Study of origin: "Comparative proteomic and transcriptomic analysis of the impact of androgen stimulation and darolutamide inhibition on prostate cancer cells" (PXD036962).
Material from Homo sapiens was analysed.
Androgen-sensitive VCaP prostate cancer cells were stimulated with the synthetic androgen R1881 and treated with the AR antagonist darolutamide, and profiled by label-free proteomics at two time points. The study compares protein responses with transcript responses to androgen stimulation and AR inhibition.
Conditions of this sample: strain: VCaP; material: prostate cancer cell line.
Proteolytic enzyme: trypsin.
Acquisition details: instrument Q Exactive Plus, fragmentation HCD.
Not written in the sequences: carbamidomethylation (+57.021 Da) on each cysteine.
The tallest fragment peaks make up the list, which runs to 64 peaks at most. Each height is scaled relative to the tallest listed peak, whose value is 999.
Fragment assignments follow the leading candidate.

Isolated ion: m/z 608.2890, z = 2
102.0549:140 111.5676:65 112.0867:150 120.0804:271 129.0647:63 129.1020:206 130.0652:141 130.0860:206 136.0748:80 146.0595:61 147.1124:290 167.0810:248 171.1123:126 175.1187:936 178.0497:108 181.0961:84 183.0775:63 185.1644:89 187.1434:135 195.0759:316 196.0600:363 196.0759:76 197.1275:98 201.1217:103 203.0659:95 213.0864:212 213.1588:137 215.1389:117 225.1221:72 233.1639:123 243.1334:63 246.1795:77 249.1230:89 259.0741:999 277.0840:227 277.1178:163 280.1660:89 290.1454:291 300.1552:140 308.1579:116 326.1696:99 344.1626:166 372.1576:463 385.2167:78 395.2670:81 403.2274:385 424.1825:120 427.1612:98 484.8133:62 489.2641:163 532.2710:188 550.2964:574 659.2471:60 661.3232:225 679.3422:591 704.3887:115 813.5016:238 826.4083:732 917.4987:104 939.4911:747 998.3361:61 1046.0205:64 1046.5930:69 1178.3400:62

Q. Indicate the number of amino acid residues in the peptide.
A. Number of residues: 9.

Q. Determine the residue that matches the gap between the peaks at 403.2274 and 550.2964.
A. The residue mass of phenylalanine (F) is 147.0684, which matches the gap of 147.0690.

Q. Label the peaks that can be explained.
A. y1 +R (175.1187), y2 +D (290.1454), y3 +I (403.2274), y4 +F (550.2964), y5 +E (679.3422), y6 +F (826.4083), y7 +L (939.4911), b2 +EM(+15.99) (277.0840), y3-H2O (385.2167), y5-H2O (661.3232), b2-CH4SO (213.0864), b2-H2O (259.0741), b3-CH4SO (326.1696), b3-H2O (372.1576), a1 (102.0549), internal-FE-CO (249.1230), internal-FE (277.1178), internal-FEF (424.1825), immonium R-NH3 (112.0867), immonium F (120.0804)

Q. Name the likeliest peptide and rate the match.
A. EM(+15.99)LFEFIDR
How sure: 99%